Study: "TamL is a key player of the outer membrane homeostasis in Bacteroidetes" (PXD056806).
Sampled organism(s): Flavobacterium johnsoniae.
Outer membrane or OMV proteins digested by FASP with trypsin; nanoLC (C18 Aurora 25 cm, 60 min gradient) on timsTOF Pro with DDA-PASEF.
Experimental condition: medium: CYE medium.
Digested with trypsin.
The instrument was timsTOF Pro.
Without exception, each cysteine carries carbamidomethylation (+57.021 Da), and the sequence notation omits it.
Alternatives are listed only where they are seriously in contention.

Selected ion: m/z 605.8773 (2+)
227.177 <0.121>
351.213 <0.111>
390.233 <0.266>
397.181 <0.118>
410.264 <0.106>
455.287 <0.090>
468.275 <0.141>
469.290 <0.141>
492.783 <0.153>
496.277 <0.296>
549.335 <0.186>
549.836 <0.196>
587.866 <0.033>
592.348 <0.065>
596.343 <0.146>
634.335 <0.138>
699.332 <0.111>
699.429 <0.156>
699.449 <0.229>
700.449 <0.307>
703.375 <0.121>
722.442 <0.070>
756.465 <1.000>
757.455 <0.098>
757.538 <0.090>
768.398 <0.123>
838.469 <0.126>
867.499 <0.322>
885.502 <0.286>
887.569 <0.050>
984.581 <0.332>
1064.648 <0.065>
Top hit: LLVEGPLVKDK
Est. probability: 0.50
Also possible: LLVEGPIVKDK, probability 0.50
Precursor neutral mass: 1209.740 Da
Ions assigned for the first candidate:
227.177 <0.121> "b2"
351.213 <0.111> "unassigned"
390.233 <0.266> "y3"
397.181 <0.118> "unassigned"
410.264 <0.106> "unassigned"
455.287 <0.090> "b4"
468.275 <0.141> "unassigned"
469.290 <0.141> "unassigned"
492.783 <0.153> "y9 2+"
496.277 <0.296> "unassigned"
549.335 <0.186> "y10 2+"
549.836 <0.196> "y10 2+ M+1"
587.866 <0.033> "unassigned"
592.348 <0.065> "unassigned"
596.343 <0.146> "unassigned"
634.335 <0.138> "unassigned"
699.332 <0.111> "unassigned"
699.429 <0.156> "unassigned"
699.449 <0.229> "y6"
700.449 <0.307> "unassigned"
703.375 <0.121> "unassigned"
722.442 <0.070> "b7"
756.465 <1.000> "y7"
757.455 <0.098> "unassigned"
757.538 <0.090> "unassigned"
768.398 <0.123> "unassigned"
838.469 <0.126> "unassigned"
867.499 <0.322> "y8-H2O"
885.502 <0.286> "y8"
887.569 <0.050> "unassigned"
984.581 <0.332> "y9"
1064.648 <0.065> "b10"